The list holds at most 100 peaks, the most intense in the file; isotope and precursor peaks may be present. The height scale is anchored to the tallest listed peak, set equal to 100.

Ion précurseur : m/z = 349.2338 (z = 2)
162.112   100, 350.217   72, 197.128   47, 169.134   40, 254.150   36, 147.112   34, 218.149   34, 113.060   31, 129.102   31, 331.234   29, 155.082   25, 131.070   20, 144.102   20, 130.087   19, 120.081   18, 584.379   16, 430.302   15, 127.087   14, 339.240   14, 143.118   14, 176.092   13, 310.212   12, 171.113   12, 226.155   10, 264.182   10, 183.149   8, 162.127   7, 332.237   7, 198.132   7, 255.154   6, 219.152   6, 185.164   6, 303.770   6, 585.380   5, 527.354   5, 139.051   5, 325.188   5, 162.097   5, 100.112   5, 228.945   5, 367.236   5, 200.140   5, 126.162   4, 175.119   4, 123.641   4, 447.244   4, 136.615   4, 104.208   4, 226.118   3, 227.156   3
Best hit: LGPVIAK
Confidence: very strong
Modified residues: none
Monoisotopic mass: 696.4534 Da
Error: -0.5 ppm
Cleavages seen: 6 of 6
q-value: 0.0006
Protein: ATP synthase subunit b, mitochondrial (ATPsynB, Q94516)
Protein positions: 106-112
Protein's organism: Drosophila melanogaster
Measured neutral mass: 696.453 Da
Interpreted peaks: 254.15 (int(GPV)), 147.11 (y(1)), 218.15 (y(2)), 129.10 (y(1)-18), 331.23 (y(3)), 130.09 (y(1)-17), 584.38 (y(6)), 430.30 (y(4)), 339.24 (a(4)), 143.12 (a(2)), 310.21 (int(PVI)), 171.11 (b(2)), 264.18 (y(5)(2+)), 332.24 (y(3)+i), 255.15 (int(GPV)+i), 219.15 (y(2)+i), 585.38 (y(6)+i), 527.35 (y(5)), 367.24 (b(4)), 200.14 (y(2)-18)

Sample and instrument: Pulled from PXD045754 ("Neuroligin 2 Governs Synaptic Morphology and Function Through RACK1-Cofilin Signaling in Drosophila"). In terms of species, the sample is from Drosophila melanogaster. The sample: extract: affinity pull-down. Peptides were produced with trypsin as the protease. Precursors were fragmented using HCD; instrument: Q Exactive.